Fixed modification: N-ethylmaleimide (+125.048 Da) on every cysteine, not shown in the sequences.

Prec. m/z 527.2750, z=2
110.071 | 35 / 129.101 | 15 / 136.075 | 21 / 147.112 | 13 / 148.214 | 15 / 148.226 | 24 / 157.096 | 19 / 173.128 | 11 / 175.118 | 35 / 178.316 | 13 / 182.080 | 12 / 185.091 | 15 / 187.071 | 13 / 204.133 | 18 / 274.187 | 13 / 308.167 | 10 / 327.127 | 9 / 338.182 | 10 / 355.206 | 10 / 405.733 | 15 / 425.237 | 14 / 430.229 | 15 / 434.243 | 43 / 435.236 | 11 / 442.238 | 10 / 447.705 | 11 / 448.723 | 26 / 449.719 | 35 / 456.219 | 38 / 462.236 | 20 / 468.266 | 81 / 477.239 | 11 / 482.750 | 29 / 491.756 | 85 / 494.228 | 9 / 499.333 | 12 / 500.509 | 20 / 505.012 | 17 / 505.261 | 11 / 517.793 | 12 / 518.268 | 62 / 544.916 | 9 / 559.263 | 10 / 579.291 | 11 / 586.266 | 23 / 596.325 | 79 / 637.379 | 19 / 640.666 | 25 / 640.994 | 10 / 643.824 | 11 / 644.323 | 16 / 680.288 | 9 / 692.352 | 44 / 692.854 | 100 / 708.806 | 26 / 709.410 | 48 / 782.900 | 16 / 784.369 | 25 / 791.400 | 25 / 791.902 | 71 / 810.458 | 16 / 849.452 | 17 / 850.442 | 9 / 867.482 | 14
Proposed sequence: ADGTLQGHVR, probability 99%
Modifications: none; Monoisotopic mass: 1052.5363 Da; Matched intensity: 39%; Bond coverage: 8 of 9; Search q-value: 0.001; Observed mass: 1052.535 Da; Stretches of unproven order: G7-H8
Fragment ions:
- imm(H), 110.07
- y1+, 175.12
- b2+, 187.07
- y2+, 274.19
- b4-H2O+, 327.13
- y6++, 355.21
- y7++, 405.73
- y8-H2O++, 425.24
- y8++, 434.24
- y4+, 468.27
- y9-H2O++, 482.75
- y9++, 491.76
- p-H2O++, 518.27
- y5+, 596.33
- y6+, 709.41
- y7+, 810.46
- y8+, 867.48

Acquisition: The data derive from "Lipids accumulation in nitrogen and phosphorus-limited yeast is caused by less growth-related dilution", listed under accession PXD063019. The study covers Yarrowia lipolytica and Rhodotorula toruloides. Conditions of this sample: strain: IFO0880; material: cells; method: label-free data-dependent acquisition, Orbitrap Fusion Lumos. Protease for the digest: trypsin. Ion dissociation was performed by HCD.